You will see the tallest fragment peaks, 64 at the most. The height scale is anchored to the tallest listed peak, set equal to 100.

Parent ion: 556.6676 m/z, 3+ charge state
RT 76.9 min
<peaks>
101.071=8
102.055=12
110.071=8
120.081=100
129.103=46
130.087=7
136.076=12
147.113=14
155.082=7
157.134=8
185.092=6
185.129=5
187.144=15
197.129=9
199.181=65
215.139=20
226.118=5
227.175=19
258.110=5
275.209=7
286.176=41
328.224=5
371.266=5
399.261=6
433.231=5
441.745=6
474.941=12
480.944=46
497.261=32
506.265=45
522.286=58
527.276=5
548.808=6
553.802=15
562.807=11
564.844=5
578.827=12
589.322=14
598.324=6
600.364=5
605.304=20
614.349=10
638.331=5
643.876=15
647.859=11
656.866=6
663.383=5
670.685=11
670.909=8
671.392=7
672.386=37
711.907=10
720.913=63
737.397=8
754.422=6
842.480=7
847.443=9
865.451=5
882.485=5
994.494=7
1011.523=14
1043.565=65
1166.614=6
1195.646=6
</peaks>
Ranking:
1. LITLAIPVNKPGRFE [99%]
Molecular formula: C78H130N20O20
Monoisotopic mass: 1666.9770 Da
Matched intensity: 40%
Peptide ends: one end was not made by the enzyme
Peaks accounted for: 226.118 -> y3++; 605.304 -> y5; 847.443 -> y7; 1043.565 -> y9; 522.286 -> y9++; 578.827 -> y10++; 614.349 -> y11++; 227.175 -> b2; 328.224 -> b3; 199.181 -> a2; 286.176 -> internal TLA; 399.261 -> internal ITLA; 102.055 -> imm(E); 120.081 -> imm(F)

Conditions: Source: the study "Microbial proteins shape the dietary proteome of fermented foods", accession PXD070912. Experimental condition: material: tempeh; extract: SDS lysate, S-Trap tryptic peptides. Digestion protease: trypsin. Which instrument and fragmentation? Orbitrap Exploris 480 and HCD.